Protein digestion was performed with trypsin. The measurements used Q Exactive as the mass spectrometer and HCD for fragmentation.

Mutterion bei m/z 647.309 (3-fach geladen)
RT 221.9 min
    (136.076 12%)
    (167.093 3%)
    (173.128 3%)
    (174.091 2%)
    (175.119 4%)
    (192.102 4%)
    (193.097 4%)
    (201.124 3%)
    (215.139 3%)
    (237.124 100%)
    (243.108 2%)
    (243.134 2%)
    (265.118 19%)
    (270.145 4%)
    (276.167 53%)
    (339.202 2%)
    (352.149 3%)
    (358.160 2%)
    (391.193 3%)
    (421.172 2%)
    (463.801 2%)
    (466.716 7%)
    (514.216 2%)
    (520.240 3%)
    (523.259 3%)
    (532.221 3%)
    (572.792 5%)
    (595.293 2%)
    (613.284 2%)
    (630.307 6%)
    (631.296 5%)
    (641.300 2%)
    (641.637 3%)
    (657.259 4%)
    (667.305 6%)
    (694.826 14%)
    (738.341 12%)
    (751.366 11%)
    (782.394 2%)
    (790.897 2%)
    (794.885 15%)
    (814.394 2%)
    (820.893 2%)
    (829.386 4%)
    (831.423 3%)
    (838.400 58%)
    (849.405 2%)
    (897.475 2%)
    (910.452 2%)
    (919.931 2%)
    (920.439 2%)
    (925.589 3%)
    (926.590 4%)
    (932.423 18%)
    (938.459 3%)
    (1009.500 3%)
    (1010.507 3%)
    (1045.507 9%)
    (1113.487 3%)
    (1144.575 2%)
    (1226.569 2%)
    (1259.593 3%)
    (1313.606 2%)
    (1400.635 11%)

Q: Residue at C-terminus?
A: R = arginine.

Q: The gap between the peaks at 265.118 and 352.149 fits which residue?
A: A difference of 87.031 is observed; it matches serine (S), residue mass 87.032.

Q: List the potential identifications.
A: TYSSLEDVIH[Carbamidomethyl]AFEDTR
Confidence in the match: 90%

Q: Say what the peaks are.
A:
136.076,immonium Y
173.128,int SL-CO
175.119,y1
201.124,int SL
215.139,int LE-CO
237.124,a2
243.134,int LE
265.118,b2
276.167,y2
352.149,b3
358.160,int LED
391.193,y3
421.172,b4-H2O
466.716,y7++
520.240,y4
523.259,y8++
572.792,y9++
630.307,y10++
641.300,parent-H2O+++
641.637,parent-NH3+++
667.305,y5
694.826,y11++
738.341,y6
751.366,y12++
794.885,y13++
838.400,y14++
919.931,y15++
920.439,y15++ 13C
932.423,y7
1045.507,y8
1144.575,y9
1259.593,y10

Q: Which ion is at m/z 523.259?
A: Peak at m/z 523.259, assigned y8++: the last 8 residues (IHAFEDTR), charge 2+.

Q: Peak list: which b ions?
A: b2 and b3.